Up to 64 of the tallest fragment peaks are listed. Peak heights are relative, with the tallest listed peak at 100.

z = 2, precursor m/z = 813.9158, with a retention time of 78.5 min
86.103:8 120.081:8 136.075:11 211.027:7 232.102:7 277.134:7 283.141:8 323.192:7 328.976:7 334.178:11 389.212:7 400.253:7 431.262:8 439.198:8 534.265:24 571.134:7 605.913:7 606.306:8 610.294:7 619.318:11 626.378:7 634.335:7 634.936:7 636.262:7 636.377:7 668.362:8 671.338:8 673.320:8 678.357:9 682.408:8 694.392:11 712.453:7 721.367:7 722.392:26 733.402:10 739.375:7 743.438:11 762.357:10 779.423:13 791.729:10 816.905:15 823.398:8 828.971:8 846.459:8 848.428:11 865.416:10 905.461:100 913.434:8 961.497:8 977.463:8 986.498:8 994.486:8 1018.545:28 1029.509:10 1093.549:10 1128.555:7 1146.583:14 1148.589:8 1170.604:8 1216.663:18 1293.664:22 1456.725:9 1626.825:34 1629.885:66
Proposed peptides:
1. AVYFQLGQSVC(cam)LNK | 99%
Elemental formula: C73H115N19O21S
Theoretical neutral mass: 1625.8236 Da
Error: -4.0 ppm
Share of listed intensity explained: 45%
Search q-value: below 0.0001
Observed mass: 1625.817 Da
Peak labels: 534.265 [y4]; 848.428 [y7]; 905.461 [y8]; 1018.545 [y9]; 1146.583 [y10]; 1293.664 [y11]; 1456.725 [y12]; 334.178 [b3]; 722.392 [b6]; 779.423 [b7]; 994.486 [b9]; 1093.549 [b10]; 977.463 [b9-NH3]; 694.392 [a6]; 1626.825 [precursor]; 439.198 [internal YFQ]; 120.081 [F immonium]; 136.075 [Y immonium]

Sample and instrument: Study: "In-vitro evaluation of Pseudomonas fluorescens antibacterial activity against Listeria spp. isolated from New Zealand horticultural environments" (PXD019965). The sample comes from Pseudomonas fluorescens. Conditions of this sample: material: cells; medium: BHI broth; time: 24 h growth; extract: whole-cell lysate, tryptic digest. The digest was prepared with trypsin. Run on TripleTOF 6600.